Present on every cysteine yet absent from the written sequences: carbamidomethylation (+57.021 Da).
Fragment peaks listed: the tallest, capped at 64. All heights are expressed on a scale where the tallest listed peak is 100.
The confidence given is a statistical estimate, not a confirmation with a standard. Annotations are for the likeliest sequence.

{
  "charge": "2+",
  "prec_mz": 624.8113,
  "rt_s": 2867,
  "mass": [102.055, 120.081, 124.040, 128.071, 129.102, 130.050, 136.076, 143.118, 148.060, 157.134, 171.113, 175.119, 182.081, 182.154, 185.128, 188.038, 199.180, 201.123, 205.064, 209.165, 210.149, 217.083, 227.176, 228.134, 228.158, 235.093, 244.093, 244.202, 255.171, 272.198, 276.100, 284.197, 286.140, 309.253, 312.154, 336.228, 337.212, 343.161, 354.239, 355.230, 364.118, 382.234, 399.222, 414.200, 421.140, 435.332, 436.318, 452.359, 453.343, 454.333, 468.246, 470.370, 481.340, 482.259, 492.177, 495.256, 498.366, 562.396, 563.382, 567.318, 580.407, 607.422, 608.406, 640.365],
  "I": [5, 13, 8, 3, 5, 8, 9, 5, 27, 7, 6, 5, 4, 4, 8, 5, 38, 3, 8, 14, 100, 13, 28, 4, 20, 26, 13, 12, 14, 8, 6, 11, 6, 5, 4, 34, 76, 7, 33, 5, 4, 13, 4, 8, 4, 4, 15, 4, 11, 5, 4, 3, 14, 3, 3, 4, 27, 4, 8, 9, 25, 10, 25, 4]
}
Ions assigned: 148.060 y1+, 235.093 y2+, 227.176 b2+, 284.197 b3+, 640.365 b6+, 130.050 y1-H2O+, 217.083 y2-H2O+, 364.118 y3-H2O+, 421.140 y4-H2O+, 492.177 y5-H2O+, 209.165 b2-H2O+, 199.180 a2+, 228.134 VAG internal, 276.100 AGM[+15.9949] internal, 286.140 GLD internal, 343.161 DQV internal, 399.222 IGLD internal, 414.200 GLDQ internal, 102.055 imm E
Interpretation: IIGLDQVAGM[+15.9949]SE
P(correct): 0.75
Next best: another sequence or form - 0.25

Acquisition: Organism(s): Mus musculus. Splenic dendritic cells (Flt3-L expanded) lysed; reduced (TCEP), alkylated (iodoacetamide), digested with Lys-C, trypsin and Glu-C; C18 desalted. Easy nLC 1000, 120 min gradient, Q Exactive HF positive DDA top15 HCD; technical duplicates. Digestion enzyme: trypsin. Measurements were performed with Q Exactive HF as the instrument.